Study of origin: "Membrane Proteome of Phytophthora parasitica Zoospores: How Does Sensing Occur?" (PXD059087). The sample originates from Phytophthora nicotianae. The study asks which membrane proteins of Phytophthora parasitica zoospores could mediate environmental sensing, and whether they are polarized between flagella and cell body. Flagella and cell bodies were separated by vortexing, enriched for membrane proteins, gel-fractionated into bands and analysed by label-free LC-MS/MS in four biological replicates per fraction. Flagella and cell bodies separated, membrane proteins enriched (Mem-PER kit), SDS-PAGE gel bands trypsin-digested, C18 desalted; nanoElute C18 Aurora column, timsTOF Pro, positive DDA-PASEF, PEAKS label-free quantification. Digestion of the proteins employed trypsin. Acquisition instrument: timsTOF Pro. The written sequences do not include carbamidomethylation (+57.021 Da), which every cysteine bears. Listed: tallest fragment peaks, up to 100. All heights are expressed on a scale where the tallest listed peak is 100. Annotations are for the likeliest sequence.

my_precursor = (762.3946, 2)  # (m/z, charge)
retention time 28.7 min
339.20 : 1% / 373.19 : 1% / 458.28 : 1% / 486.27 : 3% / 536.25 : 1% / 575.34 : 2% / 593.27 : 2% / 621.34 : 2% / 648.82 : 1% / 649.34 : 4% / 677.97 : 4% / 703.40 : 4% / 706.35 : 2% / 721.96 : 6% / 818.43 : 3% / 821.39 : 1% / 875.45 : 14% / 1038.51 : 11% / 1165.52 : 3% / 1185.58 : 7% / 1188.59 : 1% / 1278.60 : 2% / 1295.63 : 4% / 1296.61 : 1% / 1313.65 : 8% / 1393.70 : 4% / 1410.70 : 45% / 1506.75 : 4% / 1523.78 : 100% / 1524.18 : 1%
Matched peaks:
m/z 575.34: y5
m/z 703.40: y6 +Q
m/z 818.43: y7 +D
m/z 875.45: y8 +G
m/z 1038.51: y9 +Y
m/z 1185.58: y10 +F
m/z 1313.65: y11 +Q
m/z 1410.70: y12 +P
m/z 339.20: b3 +LPQ
m/z 486.27: b4 +F
m/z 649.34: b5 +Y
m/z 706.35: b6 +G
m/z 821.39: b7 +D
m/z 1165.52: b10 +QSE
m/z 1278.60: b11 +L
m/z 1295.63: y11-H2O
m/z 1296.61: y11-NH3
m/z 458.28: a4
m/z 621.34: a5
m/z 1523.78: precursor
m/z 373.19: int. PQF
m/z 536.25: int. PQFY
m/z 593.27: int. PQFYG
Shortlist: {"LPQFYGDQSELVK": "firm, 99%"}
Precursor mass error: +5.2 ppm | Intensity explained: 91% | Bonds covered: 10 of 12 | Neutral mass: 1522.775 Da | Order not shown by the fragments: S9-E10, V12-K13